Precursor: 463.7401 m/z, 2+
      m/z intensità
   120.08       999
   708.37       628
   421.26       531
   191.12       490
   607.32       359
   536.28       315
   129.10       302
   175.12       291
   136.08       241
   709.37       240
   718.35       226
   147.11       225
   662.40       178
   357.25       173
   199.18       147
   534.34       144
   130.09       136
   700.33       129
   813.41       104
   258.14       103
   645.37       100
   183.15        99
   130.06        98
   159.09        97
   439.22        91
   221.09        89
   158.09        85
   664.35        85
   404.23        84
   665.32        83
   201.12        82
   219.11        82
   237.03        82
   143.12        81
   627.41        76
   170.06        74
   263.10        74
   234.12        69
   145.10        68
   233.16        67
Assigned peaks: y1 +R (175.12), y3 +FV (421.26), y4 +D (536.28), y5 +A (607.32), y6 +T (708.37), b2 +AF (219.11), y1-NH3 (158.09), y3-NH3 (404.23), a2 (191.12), DF internal (263.10), Imm-F (120.08)
Candidate: AFTADFVR, 0.99
Elemental formula: C43H63N11O12; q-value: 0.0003; Source protein: Serine/threonine-protein kinase SMG1 (SMG1, Q96Q15); Position in protein: 3084-3091; Protein's organism: Homo sapiens; Observed mass: 925.466 Da; Order not shown by the fragments: A1-F2, F6-V7

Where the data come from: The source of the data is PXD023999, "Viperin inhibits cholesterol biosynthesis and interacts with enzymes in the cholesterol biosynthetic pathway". Derived from Homo sapiens. Sample conditions: strain: HEK293T; material: cells; genotype: 3x-FLAG-viperin overexpression; treatment: anti-FLAG pull-down; extract: anti-FLAG immunoprecipitation. Enzyme used for proteolysis: trypsin. For these measurements the instrument was Orbitrap Fusion and fragmentation was done by HCD.